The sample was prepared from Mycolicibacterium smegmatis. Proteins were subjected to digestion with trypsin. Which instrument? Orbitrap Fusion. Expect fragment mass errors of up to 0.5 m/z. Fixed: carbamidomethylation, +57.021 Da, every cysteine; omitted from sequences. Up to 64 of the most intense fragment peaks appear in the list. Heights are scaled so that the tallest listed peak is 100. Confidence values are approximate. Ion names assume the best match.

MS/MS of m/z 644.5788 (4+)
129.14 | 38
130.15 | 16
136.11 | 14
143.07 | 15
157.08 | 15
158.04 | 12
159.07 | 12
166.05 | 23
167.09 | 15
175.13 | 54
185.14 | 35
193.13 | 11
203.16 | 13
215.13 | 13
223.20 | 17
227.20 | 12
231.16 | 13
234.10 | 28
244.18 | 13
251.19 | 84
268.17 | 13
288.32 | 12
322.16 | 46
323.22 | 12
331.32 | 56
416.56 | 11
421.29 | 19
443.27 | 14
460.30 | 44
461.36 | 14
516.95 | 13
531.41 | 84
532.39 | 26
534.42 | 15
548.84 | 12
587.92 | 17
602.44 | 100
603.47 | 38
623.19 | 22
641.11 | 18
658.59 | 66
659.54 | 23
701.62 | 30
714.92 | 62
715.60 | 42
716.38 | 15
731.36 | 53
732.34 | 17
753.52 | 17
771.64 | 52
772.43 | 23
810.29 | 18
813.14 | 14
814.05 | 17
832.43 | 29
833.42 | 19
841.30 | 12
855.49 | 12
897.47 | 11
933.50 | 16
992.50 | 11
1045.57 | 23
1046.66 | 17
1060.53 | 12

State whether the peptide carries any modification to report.
The answer is no.

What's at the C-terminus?
R, arginine.

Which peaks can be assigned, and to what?
602.44,y6
251.19,b2
531.41,y5
658.59,b12 2+
714.92,b13 2+
331.32,y3
175.13,y1
731.36,y7
771.64,b14 2+
322.16,b3
460.30,y4
603.47,y6 M+1
832.43,y8
532.39,y5 M+1
421.29,b4
833.42,y8 M+1
732.34,y7 M+1
223.20,a2
933.50,y9
534.42,b5
813.14,b15-H2O 2+
443.27,y4-NH3
461.36,y4 M+1
1060.53,b9

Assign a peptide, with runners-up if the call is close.
LHAVLDNCHPSAILTTTEAAEGVR
ID confidence: near certain, 99%

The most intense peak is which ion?
The ion at m/z 602.44 is y6, corresponding to the last 6 residues (AAEGVR), charge 1+.

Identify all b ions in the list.
b2, b3, b4, b5, b9, b12, b13 and b14.

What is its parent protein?
Long-chain-fatty-acid--AMP ligase FadD32 (fadD32, A0R618), residues 119 to 142.